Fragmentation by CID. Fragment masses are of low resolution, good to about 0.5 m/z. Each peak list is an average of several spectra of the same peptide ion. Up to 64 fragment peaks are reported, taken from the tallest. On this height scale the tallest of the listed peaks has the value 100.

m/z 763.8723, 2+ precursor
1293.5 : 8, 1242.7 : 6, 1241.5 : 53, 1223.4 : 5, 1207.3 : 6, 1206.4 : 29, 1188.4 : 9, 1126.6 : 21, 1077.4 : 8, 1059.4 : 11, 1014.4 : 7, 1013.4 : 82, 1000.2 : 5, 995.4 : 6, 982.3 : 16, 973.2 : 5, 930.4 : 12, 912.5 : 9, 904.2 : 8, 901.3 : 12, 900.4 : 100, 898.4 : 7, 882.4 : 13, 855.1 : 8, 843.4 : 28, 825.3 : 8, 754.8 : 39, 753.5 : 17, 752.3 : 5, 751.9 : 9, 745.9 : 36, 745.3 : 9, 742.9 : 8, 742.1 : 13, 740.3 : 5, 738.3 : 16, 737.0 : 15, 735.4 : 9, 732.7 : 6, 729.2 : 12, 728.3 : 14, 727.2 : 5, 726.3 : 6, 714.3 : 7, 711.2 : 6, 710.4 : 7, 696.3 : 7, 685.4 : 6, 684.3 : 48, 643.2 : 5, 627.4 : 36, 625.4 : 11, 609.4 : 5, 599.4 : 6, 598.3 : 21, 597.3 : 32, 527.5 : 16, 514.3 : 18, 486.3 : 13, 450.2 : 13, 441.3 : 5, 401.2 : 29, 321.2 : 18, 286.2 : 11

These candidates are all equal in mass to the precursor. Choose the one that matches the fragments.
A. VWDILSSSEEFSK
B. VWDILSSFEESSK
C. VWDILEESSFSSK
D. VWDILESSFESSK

D - VWDILESSFESSK. Ion types: b and y; matched: 11 for A, 15 for B, 13 for C and 18 for D.

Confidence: confident
Peaks accounted for:
321.2 → y3
450.2 → y4
597.3 → y5
684.3 → y6
900.4 → y8
1013.4 → y9
1126.6 → y10
1241.5 → y11
714.3 → y12 2+
286.2 → b2
401.2 → b3
514.3 → b4
627.4 → b5
843.4 → b7
930.4 → b8
1077.4 → b9
1293.5 → b11
882.4 → y8-H2O
995.4 → y9-H2O
609.4 → b5-H2O
738.3 → b6-H2O
912.5 → b8-H2O
486.3 → a4
754.8 → precursor-H2O 2+
685.4 → y6 isotope
901.3 → y8 isotope
1014.4 → y9 isotope
1242.7 → y11 isotope